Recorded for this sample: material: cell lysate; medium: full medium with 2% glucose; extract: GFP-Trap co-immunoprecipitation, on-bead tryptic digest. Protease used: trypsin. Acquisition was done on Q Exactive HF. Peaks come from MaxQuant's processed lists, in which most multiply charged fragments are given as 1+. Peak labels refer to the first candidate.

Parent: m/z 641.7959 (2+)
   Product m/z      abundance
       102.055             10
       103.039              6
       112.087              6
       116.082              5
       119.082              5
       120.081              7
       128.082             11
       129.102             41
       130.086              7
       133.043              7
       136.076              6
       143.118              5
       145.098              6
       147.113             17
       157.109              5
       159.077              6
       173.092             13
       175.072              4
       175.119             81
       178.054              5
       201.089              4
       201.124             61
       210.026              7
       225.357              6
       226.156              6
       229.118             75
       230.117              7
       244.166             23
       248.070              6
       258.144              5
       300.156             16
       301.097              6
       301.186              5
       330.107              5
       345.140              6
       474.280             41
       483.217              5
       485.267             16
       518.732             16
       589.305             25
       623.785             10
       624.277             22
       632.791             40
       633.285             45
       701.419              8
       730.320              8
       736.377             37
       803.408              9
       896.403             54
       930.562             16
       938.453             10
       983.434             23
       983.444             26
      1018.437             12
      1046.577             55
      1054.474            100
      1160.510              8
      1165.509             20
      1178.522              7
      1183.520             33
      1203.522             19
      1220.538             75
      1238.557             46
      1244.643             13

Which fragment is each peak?
y1 +R = 175.12, y4 +GNK = 474.28, y5 +D = 589.31, y6 +F = 736.38, y7 +C[Carbamidomethyl] = 896.40, y8 +S = 983.43, y9 +A = 1054.47, y10 +E = 1183.52, b2 +VE = 229.12, b3 +A = 300.16, y1-H2O = 157.11, y8-H2O²⁺ = 483.22, y9-H2O²⁺ = 518.73, y10-H2O = 1165.51, a2 = 201.12, prec-H2O²⁺ = 632.79, prec-NH3²⁺ = 633.29, int AS = 159.08, int EA-CO = 173.09, int EA = 201.09, int SC[Carbamidomethyl] = 248.07, immonium E = 102.06, immonium R-NH3 = 112.09, immonium F = 120.08, immonium C(cam) = 133.04

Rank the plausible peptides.
VEASC[Carbamidomethyl]FDGNKR - confident